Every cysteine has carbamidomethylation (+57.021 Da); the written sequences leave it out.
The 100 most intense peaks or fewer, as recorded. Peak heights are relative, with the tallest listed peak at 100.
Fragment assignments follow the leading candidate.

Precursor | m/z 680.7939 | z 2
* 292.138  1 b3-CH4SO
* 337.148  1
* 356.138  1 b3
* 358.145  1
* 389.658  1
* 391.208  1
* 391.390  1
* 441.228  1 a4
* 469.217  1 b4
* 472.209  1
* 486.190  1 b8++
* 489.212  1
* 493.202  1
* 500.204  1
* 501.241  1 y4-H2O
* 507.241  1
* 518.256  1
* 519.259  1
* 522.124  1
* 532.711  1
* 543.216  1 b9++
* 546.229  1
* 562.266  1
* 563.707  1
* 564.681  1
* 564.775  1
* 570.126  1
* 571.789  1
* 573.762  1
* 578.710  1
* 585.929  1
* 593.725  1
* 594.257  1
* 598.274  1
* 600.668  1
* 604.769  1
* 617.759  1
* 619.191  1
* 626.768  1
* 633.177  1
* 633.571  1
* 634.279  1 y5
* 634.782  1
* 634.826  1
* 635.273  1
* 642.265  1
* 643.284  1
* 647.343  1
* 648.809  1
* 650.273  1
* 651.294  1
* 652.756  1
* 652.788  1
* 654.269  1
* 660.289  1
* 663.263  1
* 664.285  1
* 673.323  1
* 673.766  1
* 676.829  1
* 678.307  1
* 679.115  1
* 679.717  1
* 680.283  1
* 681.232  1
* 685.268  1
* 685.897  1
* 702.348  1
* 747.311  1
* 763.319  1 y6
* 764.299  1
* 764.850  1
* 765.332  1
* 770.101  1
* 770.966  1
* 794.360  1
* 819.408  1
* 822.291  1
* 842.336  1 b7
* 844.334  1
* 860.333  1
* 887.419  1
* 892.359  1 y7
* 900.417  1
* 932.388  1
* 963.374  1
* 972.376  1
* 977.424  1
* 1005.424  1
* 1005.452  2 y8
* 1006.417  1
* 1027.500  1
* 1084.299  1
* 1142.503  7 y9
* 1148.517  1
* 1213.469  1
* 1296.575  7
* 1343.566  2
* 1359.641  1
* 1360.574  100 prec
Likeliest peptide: M(+15.99)AHLEEDENTR
Conf.: probable, 90%
Monoisotopic mass: 1359.5725 Da
Precursor mass error: +0.6 ppm
Explained intensity: 70%
From protein: Disulfide bond chaperones of the HSP33 family-like protein (Amuc_1025, B2UQW6)
Residues: 188-198
Residues the ladder does not order: M1-A2, T10-R11

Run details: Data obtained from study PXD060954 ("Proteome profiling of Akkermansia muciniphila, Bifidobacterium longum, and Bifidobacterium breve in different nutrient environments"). The sample under study is from Akkermansia muciniphila ATCC BAA-835. Sample conditions: strain: ATCC BAA-835; treatment: monoculture; medium: BHI base medium; material: cell pellet; time: 24 h. The digestion used trypsin. Recorded on timsTOF Pro.